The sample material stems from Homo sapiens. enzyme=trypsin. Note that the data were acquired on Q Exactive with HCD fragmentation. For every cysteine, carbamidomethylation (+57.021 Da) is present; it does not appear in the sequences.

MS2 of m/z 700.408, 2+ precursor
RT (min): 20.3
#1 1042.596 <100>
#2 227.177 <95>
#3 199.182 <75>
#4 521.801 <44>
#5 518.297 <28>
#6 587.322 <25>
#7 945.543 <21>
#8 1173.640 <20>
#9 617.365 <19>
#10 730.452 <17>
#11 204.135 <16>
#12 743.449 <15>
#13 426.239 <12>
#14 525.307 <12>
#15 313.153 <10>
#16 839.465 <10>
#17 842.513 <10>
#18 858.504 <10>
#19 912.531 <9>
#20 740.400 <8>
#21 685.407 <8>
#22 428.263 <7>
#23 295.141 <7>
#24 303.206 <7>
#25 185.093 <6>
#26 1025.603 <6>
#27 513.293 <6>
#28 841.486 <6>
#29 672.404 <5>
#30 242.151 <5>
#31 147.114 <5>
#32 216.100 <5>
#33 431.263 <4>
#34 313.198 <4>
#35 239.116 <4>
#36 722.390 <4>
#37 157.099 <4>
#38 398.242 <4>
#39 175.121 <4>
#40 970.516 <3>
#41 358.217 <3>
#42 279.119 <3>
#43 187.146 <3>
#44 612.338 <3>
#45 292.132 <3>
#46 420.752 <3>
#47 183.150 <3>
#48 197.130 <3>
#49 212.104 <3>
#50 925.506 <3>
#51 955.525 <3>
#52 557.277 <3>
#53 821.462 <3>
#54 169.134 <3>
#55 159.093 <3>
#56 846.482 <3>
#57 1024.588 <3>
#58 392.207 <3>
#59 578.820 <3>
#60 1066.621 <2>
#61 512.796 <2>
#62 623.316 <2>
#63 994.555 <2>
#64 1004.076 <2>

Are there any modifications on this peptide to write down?
No, nothing to report.

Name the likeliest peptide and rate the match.
LLMPSQLVSQVGK
Reliability: 99%

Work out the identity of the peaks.
147.11 y1 | 157.10 VG internal | 185.09 PS internal | 199.18 a2 | 204.14 y2 | 216.10 SQ internal | 227.18 b2 | 242.15 QL internal | 295.14 PSQ-H2O internal | 303.21 y3 | 313.15 PSQ internal | 358.22 b3 | 420.75 y8-H2O++ | 426.24 PSQL internal | 431.26 y4 | 512.80 y10-H2O++ | 513.29 y10-NH3++ | 518.30 y5 | 521.80 y10++ | 525.31 PSQLV internal | 587.32 y11++ | 612.34 PSQLVS internal | 617.37 y6 | 730.45 y7 | 841.49 y8-NH3 | 858.50 y8 | 945.54 y9 | 1024.59 y10-H2O | 1042.60 y10 | 1173.64 y11

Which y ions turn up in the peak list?
y1, y2, y3, y4, y5, y6, y7, y8, y9, y10 and y11.

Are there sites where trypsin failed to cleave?
Count: 0.

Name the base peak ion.
Peak at m/z 1042.596, assigned y10: the last 10 residues (PSQLVSQVGK), charge 1+.

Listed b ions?
b2 and b3.